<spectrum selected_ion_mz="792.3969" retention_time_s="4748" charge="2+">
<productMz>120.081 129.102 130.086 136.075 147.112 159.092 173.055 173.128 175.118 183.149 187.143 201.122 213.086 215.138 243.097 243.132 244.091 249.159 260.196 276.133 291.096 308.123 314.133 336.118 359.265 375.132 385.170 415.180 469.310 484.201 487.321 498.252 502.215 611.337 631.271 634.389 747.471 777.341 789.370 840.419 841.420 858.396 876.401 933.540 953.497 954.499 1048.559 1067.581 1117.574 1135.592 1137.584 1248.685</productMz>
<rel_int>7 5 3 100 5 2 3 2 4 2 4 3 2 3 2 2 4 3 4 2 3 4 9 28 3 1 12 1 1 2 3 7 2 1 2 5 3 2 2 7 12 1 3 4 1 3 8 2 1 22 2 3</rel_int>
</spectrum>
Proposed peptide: DGYISN[+0.9840]GELFQVLK
Chance of being right: 99%
Elemental formula: C72H110N16O24
Calculated monoisotopic mass: 1582.7879 Da
Error: -5.5 ppm
Intensity explained: 70%
Cleavages seen: 11 of 13
Taxon: Mus musculus
Observed mass: 1582.779 Da
Labelled peaks: 147.112 y1+, 260.196 y2+, 359.265 y3+, 487.321 y4+, 634.389 y5+, 747.471 y6+, 933.540 y8+, 1048.559 y9+, 1135.592 y10+, 1248.685 y11+, 173.055 b2+, 336.118 b3+, 129.102 y1-H2O+, 130.086 y1-NH3+, 469.310 y4-H2O+, 1117.574 y10-H2O+, 308.123 a3+, 173.128 internal IS-CO, 201.122 internal IS, 215.138 internal EL-CO, 243.132 internal EL, 276.133 internal FQ, 415.180 internal N[+0.9840]GEL, 120.081 F immonium, 136.075 Y immonium

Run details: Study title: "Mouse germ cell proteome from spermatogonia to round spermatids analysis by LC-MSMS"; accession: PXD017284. The sample originates from Mus musculus. Experimental condition: material: male germ cells; fraction: fraction 1. Proteins were cut into peptides with trypsin. Spectra from Q Exactive HF, fragmentation method HCD.